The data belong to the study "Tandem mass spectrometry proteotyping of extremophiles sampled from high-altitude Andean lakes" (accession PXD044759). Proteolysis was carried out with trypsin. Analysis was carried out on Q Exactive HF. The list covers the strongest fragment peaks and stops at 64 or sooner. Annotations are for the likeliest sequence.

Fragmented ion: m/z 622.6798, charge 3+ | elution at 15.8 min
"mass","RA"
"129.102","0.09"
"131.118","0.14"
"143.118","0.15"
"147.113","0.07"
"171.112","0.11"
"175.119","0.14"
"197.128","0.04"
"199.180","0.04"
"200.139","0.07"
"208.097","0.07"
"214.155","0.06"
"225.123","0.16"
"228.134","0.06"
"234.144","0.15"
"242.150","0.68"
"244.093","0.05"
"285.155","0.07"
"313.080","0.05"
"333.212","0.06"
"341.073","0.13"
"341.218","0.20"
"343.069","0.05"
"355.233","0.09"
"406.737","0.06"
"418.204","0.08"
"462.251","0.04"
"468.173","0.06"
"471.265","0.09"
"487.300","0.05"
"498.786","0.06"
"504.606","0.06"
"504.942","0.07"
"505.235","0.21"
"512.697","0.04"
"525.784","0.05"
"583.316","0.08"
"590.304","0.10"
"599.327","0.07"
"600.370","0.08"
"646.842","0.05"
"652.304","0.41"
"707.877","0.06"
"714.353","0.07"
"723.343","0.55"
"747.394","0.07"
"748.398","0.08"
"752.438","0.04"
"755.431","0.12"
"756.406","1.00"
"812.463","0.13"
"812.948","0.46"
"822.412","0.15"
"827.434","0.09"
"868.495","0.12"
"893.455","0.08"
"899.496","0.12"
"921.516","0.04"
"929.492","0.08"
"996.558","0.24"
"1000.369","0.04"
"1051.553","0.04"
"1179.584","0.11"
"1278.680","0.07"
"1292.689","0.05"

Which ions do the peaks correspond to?
147.113 is y(1) | 234.144 is y(2) | 333.212 is y(3) | 462.251 is y(4) | 929.492 is y(8) | 707.877 is y(12)++ | 756.406 is y(13)++ | 504.606 is y(13)+++ | 812.948 is y(14)++ | 242.150 is b(2) | 355.233 is b(3) | 129.102 is y(1)-H2O | 747.394 is y(13)-H2O++ | 225.123 is b(2)-NH3 | 214.155 is a(2) | 583.316 is int(PTDRI) | 504.942 is y(13)+++ iso1

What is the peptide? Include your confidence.
LQLPTDRIPQLEEVSK
ID confidence: 99%
Not ruled out: -